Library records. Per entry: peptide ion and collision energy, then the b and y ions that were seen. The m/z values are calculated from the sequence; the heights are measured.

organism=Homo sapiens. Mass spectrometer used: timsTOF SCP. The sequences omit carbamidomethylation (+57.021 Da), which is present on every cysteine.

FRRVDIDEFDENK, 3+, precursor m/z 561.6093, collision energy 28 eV
Mz 261.156 Int 57.0 y2, Mz 337.690 Int 53.2 b5^2, Mz 451.746 Int 100.0 b7^2, Mz 505.225 Int 17.7 y4, Mz 516.267 Int 14.0 b8^2, Mz 559.346 Int 33.3 b4, Mz 589.801 Int 57.0 b9^2, Mz 647.315 Int 71.5 b10^2, Mz 652.294 Int 40.3 y5, Mz 711.836 Int 28.5 b11^2
Mz 768.376 Int 20.4 y12^2, Mz 768.857 Int 75.3 b12^2, Mz 781.336 Int 30.1 y6, Mz 1009.447 Int 47.3 y8

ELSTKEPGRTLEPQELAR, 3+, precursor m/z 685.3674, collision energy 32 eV
Mz 246.156 Int 40.6 y2, Mz 359.240 Int 62.4 y3, Mz 431.214 Int 85.4 b4, Mz 488.283 Int 56.3 y4, Mz 499.767 Int 18.8 b9^2, Mz 671.354 Int 16.4 b12^2, Mz 683.875 Int 69.7 y12^2, Mz 688.351 Int 39.4 b6, Mz 713.394 Int 38.8 y6, Mz 748.397 Int 100.0 y13^2
Mz 783.910 Int 27.3 b14^2, Mz 812.444 Int 64.8 y14^2, Mz 862.968 Int 55.8 y15^2, Mz 906.484 Int 47.9 y16^2, Mz 963.026 Int 74.6 y17^2

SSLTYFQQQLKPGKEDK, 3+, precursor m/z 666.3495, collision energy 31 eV
Mz 288.155 Int 82.1 b3, Mz 389.203 Int 70.7 b4, Mz 673.352 Int 40.7 y6, Mz 723.391 Int 53.6 y12^2, Mz 804.923 Int 100.0 y13^2, Mz 855.446 Int 57.1 y14^2, Mz 911.989 Int 49.3 y15^2

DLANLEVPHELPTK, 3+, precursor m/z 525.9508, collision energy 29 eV
Mz 229.118 Int 71.8 b2, Mz 300.155 Int 61.5 b3, Mz 345.213 Int 100.0 y3, Mz 362.703 Int 53.2 y6^2, Mz 411.229 Int 71.8 y7^2, Mz 458.297 Int 84.6 y4, Mz 460.764 Int 96.1 y8^2, Mz 525.285 Int 86.5 y9^2, Mz 527.282 Int 30.1 b5, Mz 581.827 Int 76.9 y10^2
Mz 587.340 Int 56.4 y5, Mz 638.848 Int 54.5 y11^2, Mz 724.399 Int 51.9 y6, Mz 821.452 Int 95.5 y7, Mz 920.520 Int 12.2 y8, Mz 1049.563 Int 34.6 y9

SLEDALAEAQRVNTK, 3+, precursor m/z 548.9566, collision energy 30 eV
Mz 362.203 Int 30.5 y3, Mz 408.738 Int 4.2 y7^2, Mz 461.272 Int 19.3 y4, Mz 473.259 Int 75.7 y8^2, Mz 508.778 Int 25.1 y9^2, Mz 565.320 Int 28.6 y10^2, Mz 600.838 Int 49.4 y11^2, Mz 617.373 Int 44.8 y5, Mz 629.314 Int 20.1 b6, Mz 658.352 Int 100.0 y12^2
Mz 722.873 Int 69.5 y13^2, Mz 745.432 Int 21.6 y6, Mz 816.469 Int 45.6 y7, Mz 1016.548 Int 28.6 y9

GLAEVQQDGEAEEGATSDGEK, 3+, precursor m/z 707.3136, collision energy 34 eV
Mz 242.150 Int 51.2 b3, Mz 333.177 Int 56.0 y3, Mz 371.193 Int 88.1 b4, Mz 447.196 Int 56.5 y9^2, Mz 448.204 Int 6.0 y4, Mz 470.261 Int 44.7 b5, Mz 535.236 Int 41.1 y5, Mz 547.236 Int 66.7 y11^2, Mz 636.284 Int 100.0 y6, Mz 707.321 Int 25.6 y7
Mz 726.378 Int 23.2 b7, Mz 764.342 Int 7.7 y8, Mz 875.374 Int 53.0 y17^2, Mz 893.385 Int 35.1 y9, Mz 898.427 Int 35.1 b9, Mz 1022.427 Int 23.8 y10, Mz 1027.469 Int 31.5 b10, Mz 1093.464 Int 33.9 y11

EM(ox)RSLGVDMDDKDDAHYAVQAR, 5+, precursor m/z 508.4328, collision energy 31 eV
Mz 246.156 Int 29.7 y2, Mz 374.215 Int 59.3 y3, Mz 473.283 Int 95.2 y4, Mz 515.757 Int 73.2 y9^2, Mz 520.218 Int 45.5 b4, Mz 544.320 Int 58.3 y5, Mz 573.270 Int 44.5 y10^2, Mz 633.302 Int 34.9 b5, Mz 690.324 Int 48.3 b6, Mz 694.831 Int 44.5 y12^2
Mz 707.383 Int 100.0 y6, Mz 752.345 Int 30.6 y13^2, Mz 789.392 Int 21.1 b7, Mz 812.335 Int 78.5 b14^2, Mz 817.865 Int 38.7 y14^2, Mz 844.442 Int 19.6 y7, Mz 875.378 Int 46.4 y15^2, Mz 915.480 Int 20.6 y8, Mz 1030.506 Int 29.2 y9

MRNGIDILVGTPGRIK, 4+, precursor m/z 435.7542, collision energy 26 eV
Mz 285.690 Int 74.0 y5^2, Mz 416.298 Int 54.8 y3, Mz 459.213 Int 60.9 b4, Mz 473.319 Int 65.8 y4, Mz 570.372 Int 100.0 y5, Mz 572.297 Int 39.0 b5, Mz 671.420 Int 19.9 y6, Mz 687.324 Int 41.1 b6, Mz 728.441 Int 50.7 y7, Mz 800.408 Int 71.2 b7
Mz 827.510 Int 34.9 y8, Mz 913.492 Int 53.4 b8, Mz 940.594 Int 29.4 y9

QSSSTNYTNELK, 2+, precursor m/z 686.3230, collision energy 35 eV
Mz 260.197 Int 77.7 y2, Mz 303.130 Int 75.9 b3, Mz 389.239 Int 95.6 y3, Mz 503.282 Int 67.9 y4, Mz 604.330 Int 87.5 y5, Mz 605.253 Int 81.2 b6, Mz 767.393 Int 50.9 y6, Mz 881.436 Int 100.0 y7, Mz 982.484 Int 44.7 y8, Mz 983.406 Int 77.7 b9
Mz 1069.516 Int 51.8 y9, Mz 1156.548 Int 32.2 y10, Mz 1243.580 Int 25.9 y11

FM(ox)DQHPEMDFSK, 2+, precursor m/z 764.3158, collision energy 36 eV
Mz 295.111 Int 78.7 b2, Mz 381.213 Int 100.0 y3, Mz 410.138 Int 36.1 b3, Mz 496.240 Int 50.0 y4, Mz 538.197 Int 59.3 b4, Mz 627.281 Int 56.5 y5, Mz 675.255 Int 98.1 b5, Mz 756.323 Int 37.0 y6, Mz 853.376 Int 93.5 y7, Mz 901.351 Int 50.0 b7
Mz 990.435 Int 36.1 y8, Mz 1118.494 Int 27.8 y9, Mz 1233.521 Int 78.7 y10

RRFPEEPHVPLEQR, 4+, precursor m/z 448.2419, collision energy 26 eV
Mz 303.178 Int 27.0 y2, Mz 313.210 Int 24.5 b2, Mz 321.682 Int 55.4 y5^2, Mz 408.212 Int 100.0 b6^2, Mz 432.220 Int 49.5 y3, Mz 456.738 Int 89.7 b7^2, Mz 525.267 Int 66.2 b8^2, Mz 545.304 Int 87.7 y4, Mz 642.357 Int 50.5 y5, Mz 741.425 Int 29.4 y6
Mz 815.416 Int 32.3 b6

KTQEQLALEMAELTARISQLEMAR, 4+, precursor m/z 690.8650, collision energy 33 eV
Mz 521.282 Int 61.9 b9^2, Mz 586.803 Int 76.2 b10^2, Mz 587.822 Int 61.9 y10^2, Mz 615.310 Int 47.0 b5, Mz 728.394 Int 69.0 b6, Mz 759.409 Int 42.3 y13^2, Mz 794.927 Int 100.0 y14^2, Mz 799.431 Int 33.9 b7, Mz 860.448 Int 56.5 y15^2, Mz 924.969 Int 67.9 y16^2
Mz 1007.536 Int 38.1 b18^2, Mz 1372.678 Int 5.4 b12